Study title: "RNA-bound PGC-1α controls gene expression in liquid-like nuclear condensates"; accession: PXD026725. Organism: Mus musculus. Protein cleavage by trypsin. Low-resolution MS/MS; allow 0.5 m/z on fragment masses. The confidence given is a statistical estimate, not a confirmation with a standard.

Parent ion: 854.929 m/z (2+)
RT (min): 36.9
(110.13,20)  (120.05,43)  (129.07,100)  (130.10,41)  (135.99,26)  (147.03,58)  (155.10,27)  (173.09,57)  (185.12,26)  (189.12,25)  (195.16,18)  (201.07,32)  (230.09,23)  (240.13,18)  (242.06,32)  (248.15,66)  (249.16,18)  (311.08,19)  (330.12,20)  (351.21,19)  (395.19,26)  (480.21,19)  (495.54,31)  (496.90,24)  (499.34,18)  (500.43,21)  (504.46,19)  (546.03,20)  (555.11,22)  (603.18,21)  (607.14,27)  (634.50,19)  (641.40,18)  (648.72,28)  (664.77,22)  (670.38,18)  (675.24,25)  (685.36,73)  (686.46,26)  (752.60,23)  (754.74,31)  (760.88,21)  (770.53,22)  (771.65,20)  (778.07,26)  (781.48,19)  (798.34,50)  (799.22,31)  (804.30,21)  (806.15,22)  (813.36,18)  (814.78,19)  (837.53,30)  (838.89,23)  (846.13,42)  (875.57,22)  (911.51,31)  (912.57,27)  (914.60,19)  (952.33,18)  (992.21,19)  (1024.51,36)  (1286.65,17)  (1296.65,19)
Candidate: TSPGRADLPGSSSTFTK
Chance of being right: 0.99
Calculated mass: 1707.8428 Da | Backbone bonds with an ion: 10 of 16 | Species: Mus musculus | Residues whose order the peaks leave open: P3-R5, A6-D7, P9-G10, S12-T14
Matched peaks: 120.05 immonium F | 129.07 y1-H2O | 147.03 y1 | 189.12 b2 | 230.09 y2-H2O | 248.15 y2 | 395.19 y3 | 499.34 b5 | 670.38 y6 | 685.36 b7 | 686.46 b7 13C | 760.88 y15^2+ | 798.34 b8 | 799.22 b8 13C | 804.30 y16^2+ | 846.13 prec-H2O^2+ | 911.51 y9 | 952.33 b10 | 1024.51 y10 | 1286.65 a14 | 1296.65 b14-H2O